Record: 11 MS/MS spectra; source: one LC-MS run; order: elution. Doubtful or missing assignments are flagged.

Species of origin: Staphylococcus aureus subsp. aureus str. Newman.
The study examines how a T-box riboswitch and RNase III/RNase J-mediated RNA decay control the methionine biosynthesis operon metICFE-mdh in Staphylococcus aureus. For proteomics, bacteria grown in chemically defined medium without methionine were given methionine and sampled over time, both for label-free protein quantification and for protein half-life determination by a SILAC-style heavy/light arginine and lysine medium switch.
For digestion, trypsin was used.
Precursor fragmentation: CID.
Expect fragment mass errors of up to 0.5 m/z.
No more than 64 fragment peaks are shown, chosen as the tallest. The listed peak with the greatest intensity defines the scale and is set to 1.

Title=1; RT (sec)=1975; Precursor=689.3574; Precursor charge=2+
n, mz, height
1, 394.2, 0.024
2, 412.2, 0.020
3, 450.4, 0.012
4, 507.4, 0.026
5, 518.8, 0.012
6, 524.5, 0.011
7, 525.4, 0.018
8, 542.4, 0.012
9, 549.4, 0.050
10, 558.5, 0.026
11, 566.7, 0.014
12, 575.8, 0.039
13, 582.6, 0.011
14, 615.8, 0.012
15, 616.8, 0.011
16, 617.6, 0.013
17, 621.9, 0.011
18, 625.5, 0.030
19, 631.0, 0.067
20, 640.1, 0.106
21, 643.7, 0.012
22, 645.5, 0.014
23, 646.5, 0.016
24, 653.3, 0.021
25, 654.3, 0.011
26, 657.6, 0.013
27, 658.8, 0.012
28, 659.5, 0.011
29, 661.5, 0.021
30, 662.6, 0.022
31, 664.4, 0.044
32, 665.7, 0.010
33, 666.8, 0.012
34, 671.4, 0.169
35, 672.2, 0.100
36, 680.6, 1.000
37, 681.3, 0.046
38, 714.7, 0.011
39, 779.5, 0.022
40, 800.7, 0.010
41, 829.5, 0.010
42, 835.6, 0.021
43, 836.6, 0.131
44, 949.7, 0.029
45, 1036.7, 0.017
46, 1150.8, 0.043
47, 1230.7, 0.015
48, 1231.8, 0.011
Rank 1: QVNSLGDDVK[Label:13C(6)15N(2)]ER[Label:13C(6)15N(4)]
Probability: 99%
Theoretical neutral mass: 1376.7015 Da | Protein's organism: Staphylococcus aureus
Annotation:
549.4: y4
575.8: y10++
625.5: y11++
664.4: y5
680.6: prec-H2O++
779.5: y6
836.6: y7
949.7: y8
1150.8: y10

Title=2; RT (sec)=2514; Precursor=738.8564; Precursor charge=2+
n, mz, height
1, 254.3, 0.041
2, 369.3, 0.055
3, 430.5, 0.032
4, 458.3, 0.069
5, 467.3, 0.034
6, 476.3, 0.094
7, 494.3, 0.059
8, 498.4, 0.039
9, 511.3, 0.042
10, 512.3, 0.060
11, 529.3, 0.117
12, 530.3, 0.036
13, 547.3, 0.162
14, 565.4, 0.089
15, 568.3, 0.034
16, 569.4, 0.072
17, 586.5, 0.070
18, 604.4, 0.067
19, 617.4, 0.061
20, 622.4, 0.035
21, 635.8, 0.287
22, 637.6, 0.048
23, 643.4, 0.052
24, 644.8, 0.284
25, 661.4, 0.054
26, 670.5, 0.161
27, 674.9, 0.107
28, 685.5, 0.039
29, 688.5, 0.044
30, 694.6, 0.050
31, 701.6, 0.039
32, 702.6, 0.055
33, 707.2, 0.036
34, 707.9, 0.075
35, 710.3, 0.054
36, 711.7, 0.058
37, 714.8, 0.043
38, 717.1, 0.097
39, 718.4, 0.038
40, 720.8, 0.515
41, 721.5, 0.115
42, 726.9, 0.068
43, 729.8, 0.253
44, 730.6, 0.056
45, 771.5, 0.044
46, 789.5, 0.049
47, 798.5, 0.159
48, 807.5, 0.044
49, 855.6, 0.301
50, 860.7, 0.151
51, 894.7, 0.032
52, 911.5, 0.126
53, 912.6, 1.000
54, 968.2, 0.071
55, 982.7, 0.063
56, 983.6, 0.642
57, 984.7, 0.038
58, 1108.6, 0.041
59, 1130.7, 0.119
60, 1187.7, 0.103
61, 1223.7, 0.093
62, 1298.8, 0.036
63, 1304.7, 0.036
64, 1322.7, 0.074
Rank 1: TSTGFAGGGATAEDVK[Label:13C(6)15N(2)]
Probability: 99%
Theoretical neutral mass: 1475.6984 Da
Annotation:
254.3: y2
369.3: y3
476.3: b5-H2O
494.3: b5
498.4: y4
547.3: b6-H2O
565.4: b6
569.4: y5
604.4: b7-H2O
622.4: b7
644.8: y14++
661.4: b8-H2O
670.5: y6
688.5: y15++
718.4: b9-H2O
729.8: prec-H2O++
789.5: b10-H2O
798.5: y8
807.5: b10
855.6: y9
912.6: y10
983.6: y11
984.7: y11 13C
1108.6: b13
1130.7: y12
1187.7: y13
1223.7: b14
1304.7: b15-H2O
1322.7: b15

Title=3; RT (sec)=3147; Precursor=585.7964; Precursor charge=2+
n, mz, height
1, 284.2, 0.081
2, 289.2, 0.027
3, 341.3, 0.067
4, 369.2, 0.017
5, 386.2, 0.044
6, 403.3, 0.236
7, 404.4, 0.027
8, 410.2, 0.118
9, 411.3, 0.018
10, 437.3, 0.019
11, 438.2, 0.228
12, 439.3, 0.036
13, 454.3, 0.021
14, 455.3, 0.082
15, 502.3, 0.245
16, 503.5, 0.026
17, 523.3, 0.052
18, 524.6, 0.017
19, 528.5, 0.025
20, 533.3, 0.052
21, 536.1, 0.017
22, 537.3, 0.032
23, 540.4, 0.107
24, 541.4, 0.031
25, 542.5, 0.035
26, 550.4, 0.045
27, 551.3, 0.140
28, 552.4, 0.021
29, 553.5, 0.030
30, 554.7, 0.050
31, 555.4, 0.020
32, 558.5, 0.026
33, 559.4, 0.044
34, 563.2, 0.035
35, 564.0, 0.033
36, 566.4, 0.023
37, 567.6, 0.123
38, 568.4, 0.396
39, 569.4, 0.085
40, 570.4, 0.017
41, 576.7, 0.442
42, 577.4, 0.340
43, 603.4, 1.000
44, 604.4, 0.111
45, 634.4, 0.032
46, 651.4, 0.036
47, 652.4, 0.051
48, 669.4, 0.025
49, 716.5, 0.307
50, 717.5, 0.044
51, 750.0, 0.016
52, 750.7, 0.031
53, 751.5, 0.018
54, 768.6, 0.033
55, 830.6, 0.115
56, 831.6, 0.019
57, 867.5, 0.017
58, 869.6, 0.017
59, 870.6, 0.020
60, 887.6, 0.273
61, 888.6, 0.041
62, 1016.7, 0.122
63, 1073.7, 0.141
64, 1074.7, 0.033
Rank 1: PGEGNITVNNR
Probability: 99%
Theoretical neutral mass: 1169.5789 Da | Protein's organism: Staphylococcus aureus | Specificity: one end was not made by the enzyme
Annotation:
284.2: b3
289.2: y2
341.3: b4
386.2: y3-NH3
403.3: y3
404.4: y3 13C
437.3: b5-H2O
438.2: b5-NH3
439.3: b5-NH3 13C
455.3: b5
502.3: y4
503.5: y4 13C
540.4: a6
550.4: b6-H2O
551.3: b6-NH3
552.4: b6-NH3 13C
568.4: b6
569.4: b6 13C
576.7: prec-H2O++
603.4: y5
604.4: y5 13C
651.4: b7-H2O
652.4: b7-NH3
669.4: b7
716.5: y6
717.5: y6 13C
768.6: b8
830.6: y7
831.6: y7 13C
887.6: y8
888.6: y8 13C
1016.7: y9
1073.7: y10
1074.7: y10 13C

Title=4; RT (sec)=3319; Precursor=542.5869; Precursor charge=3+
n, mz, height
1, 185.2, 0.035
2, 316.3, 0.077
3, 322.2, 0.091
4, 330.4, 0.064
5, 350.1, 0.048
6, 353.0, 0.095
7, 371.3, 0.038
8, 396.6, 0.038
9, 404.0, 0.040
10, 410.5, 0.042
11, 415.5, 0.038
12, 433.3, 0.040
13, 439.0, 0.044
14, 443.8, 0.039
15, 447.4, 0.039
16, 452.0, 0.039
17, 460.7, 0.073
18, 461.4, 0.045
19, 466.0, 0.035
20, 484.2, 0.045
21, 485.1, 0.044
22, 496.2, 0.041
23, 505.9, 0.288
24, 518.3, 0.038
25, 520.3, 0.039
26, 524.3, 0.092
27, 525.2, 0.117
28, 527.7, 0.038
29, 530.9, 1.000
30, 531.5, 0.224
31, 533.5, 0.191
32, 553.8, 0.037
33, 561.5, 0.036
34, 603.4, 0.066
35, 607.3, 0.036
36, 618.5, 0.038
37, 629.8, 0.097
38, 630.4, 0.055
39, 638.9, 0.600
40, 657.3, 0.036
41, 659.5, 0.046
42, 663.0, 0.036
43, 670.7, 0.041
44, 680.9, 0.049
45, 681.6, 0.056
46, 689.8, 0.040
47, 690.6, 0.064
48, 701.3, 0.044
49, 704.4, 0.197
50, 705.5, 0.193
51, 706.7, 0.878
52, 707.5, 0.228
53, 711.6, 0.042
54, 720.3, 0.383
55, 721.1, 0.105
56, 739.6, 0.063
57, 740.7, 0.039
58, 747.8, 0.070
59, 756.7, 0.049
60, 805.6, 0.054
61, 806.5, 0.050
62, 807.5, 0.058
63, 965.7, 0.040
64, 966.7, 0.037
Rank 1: WYAVHTYSGYENK[Label:13C(6)15N(2)]
Probability: 99%
Theoretical neutral mass: 1624.7402 Da | Protein's organism: Staphylococcus aureus
Annotation:
322.2: a2
350.1: b2
353.0: y6++
520.3: b4
524.3: b9-H2O++
533.5: b9++
553.8: y9++
603.4: y10++
629.8: y11-H2O++
638.9: y11++
657.3: b5
720.3: y12++

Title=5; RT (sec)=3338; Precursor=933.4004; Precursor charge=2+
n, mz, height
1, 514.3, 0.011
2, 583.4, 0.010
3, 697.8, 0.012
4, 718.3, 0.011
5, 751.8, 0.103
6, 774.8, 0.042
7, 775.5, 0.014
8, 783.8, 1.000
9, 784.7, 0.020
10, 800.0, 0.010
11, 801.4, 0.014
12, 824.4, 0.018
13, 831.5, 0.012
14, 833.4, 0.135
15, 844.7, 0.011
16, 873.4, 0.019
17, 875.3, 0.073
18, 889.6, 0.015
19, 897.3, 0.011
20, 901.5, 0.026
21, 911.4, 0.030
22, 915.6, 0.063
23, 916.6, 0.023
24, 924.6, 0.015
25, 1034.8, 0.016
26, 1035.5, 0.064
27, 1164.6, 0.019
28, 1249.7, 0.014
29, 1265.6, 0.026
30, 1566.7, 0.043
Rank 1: ISVPGM[Oxidation]TEC[Carbamidomethyl]PNC[Carbamidomethyl]GEYK[Label:13C(6)15N(2)]
Probability: 85%
Also possible: ISVP[Oxidation]GMTEC[Carbamidomethyl]PNC[Carbamidomethyl]GEYK[Label:13C(6)15N(2)] (5%)
Same sequence; the site is what is uncertain.
Theoretical neutral mass: 1864.7885 Da | Protein's organism: Staphylococcus aureus
Annotation (first sequence):
783.8: y13++
831.5: b8
833.4: y14++
875.3: y7
1035.5: y8
1265.6: y10
1566.7: y13

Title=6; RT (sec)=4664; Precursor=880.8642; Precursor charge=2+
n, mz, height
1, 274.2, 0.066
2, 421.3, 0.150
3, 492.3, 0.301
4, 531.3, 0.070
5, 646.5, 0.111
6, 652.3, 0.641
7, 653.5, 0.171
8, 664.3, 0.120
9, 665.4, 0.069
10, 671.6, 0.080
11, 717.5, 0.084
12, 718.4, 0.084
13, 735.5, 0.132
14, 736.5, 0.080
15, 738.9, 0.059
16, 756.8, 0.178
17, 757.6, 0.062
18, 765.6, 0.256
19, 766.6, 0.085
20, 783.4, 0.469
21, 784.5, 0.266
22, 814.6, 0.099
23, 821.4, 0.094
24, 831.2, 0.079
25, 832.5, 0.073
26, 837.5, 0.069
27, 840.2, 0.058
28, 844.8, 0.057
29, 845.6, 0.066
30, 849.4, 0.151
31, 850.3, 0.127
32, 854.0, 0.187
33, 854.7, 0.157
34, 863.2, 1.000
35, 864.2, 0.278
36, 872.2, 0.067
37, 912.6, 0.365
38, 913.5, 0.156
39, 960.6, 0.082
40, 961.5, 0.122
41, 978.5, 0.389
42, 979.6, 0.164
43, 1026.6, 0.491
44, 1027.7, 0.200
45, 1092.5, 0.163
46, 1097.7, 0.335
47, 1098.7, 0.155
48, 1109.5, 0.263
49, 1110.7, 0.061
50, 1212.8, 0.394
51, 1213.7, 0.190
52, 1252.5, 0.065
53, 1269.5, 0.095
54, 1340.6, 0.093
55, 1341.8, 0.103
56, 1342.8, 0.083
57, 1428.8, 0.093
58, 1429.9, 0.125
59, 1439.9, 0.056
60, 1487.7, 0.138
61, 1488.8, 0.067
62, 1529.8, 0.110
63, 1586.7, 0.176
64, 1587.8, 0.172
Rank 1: [Carbamidomethyl]-SSTSEDANEMC[Carbamidomethyl]AFVR
Probability: 60%
Annotation:
274.2: y2
421.3: y3
492.3: y4
531.3: b5-H2O
646.5: b6-H2O
652.3: y5
653.5: y5 13C
664.3: b6
665.4: b6 13C
671.6: y11++
717.5: b7-H2O
735.5: b7
736.5: b7 13C
765.6: y13++ or y6-H2O
783.4: y6
784.5: y6 13C
821.4: a8
831.2: b8-H2O
849.4: b8
872.2: prec-H2O++
912.6: y7
913.5: y7 13C
961.5: b9-NH3
978.5: b9
979.6: b9 13C
1026.6: y8
1027.7: y8 13C
1092.5: b10-NH3
1097.7: y9
1098.7: y9 13C
1109.5: b10
1110.7: b10 13C
1212.8: y10
1213.7: y10 13C
1252.5: b11-NH3
1269.5: b11
1340.6: b12
1341.8: y11
1342.8: y11 13C
1428.8: y12
1487.7: b13
1488.8: b13 13C
1529.8: y13
1586.7: b14
1587.8: b14 13C

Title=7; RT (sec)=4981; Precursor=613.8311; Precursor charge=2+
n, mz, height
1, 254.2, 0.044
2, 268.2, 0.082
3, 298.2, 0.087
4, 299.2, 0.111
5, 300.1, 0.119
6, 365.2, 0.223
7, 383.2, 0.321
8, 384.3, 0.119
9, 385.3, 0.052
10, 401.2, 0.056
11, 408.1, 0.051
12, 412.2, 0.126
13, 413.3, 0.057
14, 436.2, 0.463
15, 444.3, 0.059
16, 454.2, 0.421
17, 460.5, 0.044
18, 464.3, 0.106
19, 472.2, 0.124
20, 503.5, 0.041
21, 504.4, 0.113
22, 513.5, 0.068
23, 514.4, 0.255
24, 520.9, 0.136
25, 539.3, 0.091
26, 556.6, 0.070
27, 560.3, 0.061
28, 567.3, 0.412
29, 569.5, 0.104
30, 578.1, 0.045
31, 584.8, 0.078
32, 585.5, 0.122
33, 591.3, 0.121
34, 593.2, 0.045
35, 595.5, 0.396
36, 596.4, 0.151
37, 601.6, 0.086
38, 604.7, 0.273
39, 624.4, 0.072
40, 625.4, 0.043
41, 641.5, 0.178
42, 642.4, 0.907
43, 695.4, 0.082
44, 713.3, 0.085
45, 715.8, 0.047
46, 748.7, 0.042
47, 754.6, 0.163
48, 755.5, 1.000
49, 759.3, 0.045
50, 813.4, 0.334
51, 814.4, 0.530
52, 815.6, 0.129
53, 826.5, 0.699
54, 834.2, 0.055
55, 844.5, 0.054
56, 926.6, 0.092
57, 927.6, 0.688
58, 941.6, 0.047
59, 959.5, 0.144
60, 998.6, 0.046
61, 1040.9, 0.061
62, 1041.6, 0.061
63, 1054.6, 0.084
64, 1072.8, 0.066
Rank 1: EGITAIQMDIK[Label:13C(6)15N(2)]
Probability: 99%
Theoretical neutral mass: 1225.6468 Da | Protein's organism: Staphylococcus aureus
Annotation:
268.2: y2
300.1: b3
365.2: y3-H2O
383.2: y3 or b4-H2O
401.2: b4
444.3: a5
454.2: b5-H2O
464.3: y8++
472.2: b5
514.4: y4
520.9: y9++
567.3: b6-H2O
585.5: b6
604.7: prec-H2O++
624.4: y5-H2O
642.4: y5
695.4: b7-H2O
713.3: b7
755.5: y6
826.5: y7
844.5: b8
927.6: y8
941.6: b9-H2O
959.5: b9
1054.6: b10-H2O

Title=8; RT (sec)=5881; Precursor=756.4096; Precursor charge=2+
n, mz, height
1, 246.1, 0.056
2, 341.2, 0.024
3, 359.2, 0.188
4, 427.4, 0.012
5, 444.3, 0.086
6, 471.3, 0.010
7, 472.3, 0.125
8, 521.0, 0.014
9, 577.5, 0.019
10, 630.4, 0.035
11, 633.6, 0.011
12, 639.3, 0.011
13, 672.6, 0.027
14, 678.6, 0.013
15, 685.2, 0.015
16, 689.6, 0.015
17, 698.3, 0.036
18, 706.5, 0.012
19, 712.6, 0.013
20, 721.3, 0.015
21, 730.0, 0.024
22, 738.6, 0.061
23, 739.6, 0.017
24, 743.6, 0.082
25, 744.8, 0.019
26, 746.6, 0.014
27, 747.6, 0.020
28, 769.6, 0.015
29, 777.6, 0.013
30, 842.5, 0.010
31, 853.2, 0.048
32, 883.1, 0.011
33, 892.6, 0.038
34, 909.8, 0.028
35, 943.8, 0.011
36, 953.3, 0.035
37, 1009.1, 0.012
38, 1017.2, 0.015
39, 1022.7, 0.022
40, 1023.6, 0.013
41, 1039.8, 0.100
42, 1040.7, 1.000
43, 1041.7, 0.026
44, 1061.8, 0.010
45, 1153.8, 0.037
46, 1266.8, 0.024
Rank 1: MNLIPTVIETTNR[Label:13C(6)15N(4)]
Probability: 99%
Theoretical neutral mass: 1510.8053 Da | Protein's organism: Staphylococcus aureus
Annotation:
246.1: b2
341.2: b3-H2O
359.2: b3
444.3: a4
472.3: b4
630.4: y5
743.6: y6
747.6: prec-H2O++
1022.7: y9-H2O
1040.7: y9
1041.7: y9 13C
1153.8: y10
1266.8: y11

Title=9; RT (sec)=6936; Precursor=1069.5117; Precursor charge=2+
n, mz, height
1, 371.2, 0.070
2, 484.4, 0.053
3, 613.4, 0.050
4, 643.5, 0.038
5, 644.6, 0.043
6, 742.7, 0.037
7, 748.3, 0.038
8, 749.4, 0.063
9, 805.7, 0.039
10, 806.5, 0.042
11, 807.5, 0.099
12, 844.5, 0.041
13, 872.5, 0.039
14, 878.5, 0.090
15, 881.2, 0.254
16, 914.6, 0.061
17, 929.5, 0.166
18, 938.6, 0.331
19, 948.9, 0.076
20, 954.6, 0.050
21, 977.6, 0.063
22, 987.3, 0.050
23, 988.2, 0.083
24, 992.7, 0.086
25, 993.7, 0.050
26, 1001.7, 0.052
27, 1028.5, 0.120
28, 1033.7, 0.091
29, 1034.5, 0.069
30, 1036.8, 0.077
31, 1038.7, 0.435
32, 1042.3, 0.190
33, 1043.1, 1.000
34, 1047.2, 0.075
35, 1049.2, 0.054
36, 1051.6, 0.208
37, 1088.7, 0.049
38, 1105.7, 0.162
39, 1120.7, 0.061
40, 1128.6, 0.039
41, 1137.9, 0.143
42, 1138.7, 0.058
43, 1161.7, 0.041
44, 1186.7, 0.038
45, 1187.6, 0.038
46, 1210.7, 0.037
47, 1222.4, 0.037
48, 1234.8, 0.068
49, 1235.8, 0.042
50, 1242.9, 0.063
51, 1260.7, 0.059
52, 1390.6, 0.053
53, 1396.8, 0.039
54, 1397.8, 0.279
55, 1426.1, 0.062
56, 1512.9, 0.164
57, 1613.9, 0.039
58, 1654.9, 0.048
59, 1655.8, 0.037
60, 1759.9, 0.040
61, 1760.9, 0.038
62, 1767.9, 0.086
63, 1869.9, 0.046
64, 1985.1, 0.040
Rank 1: YVDFTDYEQVEK[Label:13C(6)15N(2)]EITDK[Label:13C(6)15N(2)]
Probability: 99%
Theoretical neutral mass: 2137.0074 Da | Protein's organism: Staphylococcus aureus
Annotation:
371.2: y3
484.4: y4
613.4: y5
749.4: y6
807.5: y13++
878.5: y7
881.2: y14++
929.5: y15-H2O++
938.6: y15++
977.6: y8
988.2: y16++
992.7: b16++
1033.7: b8
1088.7: y9-NH3
1105.7: y9
1161.7: b9
1234.8: y10
1235.8: y10 13C
1260.7: b10
1397.8: y11
1512.9: y12
1613.9: y13
1654.9: b13
1655.8: b13 13C
1767.9: b14

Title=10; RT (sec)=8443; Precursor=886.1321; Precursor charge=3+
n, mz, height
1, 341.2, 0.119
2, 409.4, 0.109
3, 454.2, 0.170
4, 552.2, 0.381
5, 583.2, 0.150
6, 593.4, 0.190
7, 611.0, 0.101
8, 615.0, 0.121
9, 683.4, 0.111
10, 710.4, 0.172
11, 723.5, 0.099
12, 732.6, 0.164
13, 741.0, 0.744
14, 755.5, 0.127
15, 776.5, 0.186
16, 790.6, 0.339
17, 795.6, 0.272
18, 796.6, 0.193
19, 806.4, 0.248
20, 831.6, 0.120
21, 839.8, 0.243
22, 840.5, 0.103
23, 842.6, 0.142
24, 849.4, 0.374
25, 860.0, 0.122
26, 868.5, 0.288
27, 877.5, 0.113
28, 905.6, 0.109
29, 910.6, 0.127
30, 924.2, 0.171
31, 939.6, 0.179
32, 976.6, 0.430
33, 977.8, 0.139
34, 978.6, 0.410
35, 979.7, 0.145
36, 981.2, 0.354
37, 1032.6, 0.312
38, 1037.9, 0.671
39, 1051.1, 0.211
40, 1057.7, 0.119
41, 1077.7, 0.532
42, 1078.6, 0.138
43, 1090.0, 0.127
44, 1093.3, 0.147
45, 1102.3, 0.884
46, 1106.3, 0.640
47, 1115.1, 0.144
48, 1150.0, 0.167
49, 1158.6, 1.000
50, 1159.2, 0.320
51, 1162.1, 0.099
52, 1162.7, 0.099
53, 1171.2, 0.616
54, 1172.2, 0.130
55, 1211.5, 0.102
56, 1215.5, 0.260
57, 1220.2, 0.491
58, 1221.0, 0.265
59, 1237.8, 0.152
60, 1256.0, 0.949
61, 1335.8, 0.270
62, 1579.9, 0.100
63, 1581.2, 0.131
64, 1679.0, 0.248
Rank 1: [Delta:H(2)C(2)]-SNILELNEQGIKDVVEQQFEVAK
Probability: 65%
Annotation:
341.2: b3
454.2: b4
593.4: y5
683.4: b12++
710.4: y12++
741.0: b13++
790.6: b14++
795.6: y14++
849.4: y7
924.2: y16++
939.6: b8
978.6: y8
979.7: y8 13C
981.2: y17++
1032.6: b18++
1037.9: y18++
1077.7: y9
1078.6: y9 13C
1093.3: y19-H2O++
1102.3: y19++
1106.3: b19++
1158.6: y20++
1211.5: b21-H2O++
1215.5: y21++
1220.2: b21++
1237.8: b11
1256.0: b22++
1579.9: b14
1679.0: b15

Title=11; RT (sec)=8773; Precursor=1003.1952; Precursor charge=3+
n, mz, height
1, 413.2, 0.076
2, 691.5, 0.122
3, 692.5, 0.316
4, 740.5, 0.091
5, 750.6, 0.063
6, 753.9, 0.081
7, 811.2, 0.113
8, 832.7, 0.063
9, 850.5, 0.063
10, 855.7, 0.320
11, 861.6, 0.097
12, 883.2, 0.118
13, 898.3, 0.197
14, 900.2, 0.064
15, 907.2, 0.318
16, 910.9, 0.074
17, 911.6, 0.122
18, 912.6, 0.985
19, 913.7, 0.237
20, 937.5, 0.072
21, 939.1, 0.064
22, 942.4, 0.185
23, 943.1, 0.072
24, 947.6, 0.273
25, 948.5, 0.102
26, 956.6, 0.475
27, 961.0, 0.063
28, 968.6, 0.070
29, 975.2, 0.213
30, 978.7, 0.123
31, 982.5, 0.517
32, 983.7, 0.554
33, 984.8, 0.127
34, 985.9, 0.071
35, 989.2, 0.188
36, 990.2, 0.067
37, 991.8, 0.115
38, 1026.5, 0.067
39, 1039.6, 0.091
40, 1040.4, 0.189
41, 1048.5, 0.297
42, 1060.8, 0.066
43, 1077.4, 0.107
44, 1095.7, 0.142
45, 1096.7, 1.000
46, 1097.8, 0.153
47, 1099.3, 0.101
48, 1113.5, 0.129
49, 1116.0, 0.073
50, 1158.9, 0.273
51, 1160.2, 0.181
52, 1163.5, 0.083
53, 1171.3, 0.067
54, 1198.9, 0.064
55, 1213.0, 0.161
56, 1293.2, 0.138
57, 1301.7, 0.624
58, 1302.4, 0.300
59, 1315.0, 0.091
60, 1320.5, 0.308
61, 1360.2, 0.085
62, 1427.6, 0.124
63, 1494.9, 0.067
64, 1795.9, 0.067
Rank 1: EYIPSVEAGLK[Label:13C(6)15N(2)]DAMENGVLAGYPLIDVK[Label:13C(6)15N(2)]
Probability: 90%
Theoretical neutral mass: 3006.5595 Da | Protein's organism: Staphylococcus aureus
Annotation:
691.5: b13++
692.5: y6
855.7: y7
898.3: y17-H2O++ or b17-H2O++
907.2: y17++ or b17++
912.6: y8
913.7: y8 13C
947.6: b18-H2O++
956.6: b18++
975.2: y18++
983.7: y9
984.8: y9 13C
1039.6: b20-H2O++
1048.5: b20++
1077.4: b21++
1095.7: y21++
1096.7: y10
1097.8: y10 13C
1158.9: b22++
1301.7: y25++
1320.5: b25++
1427.6: b27++
1494.9: b14-H2O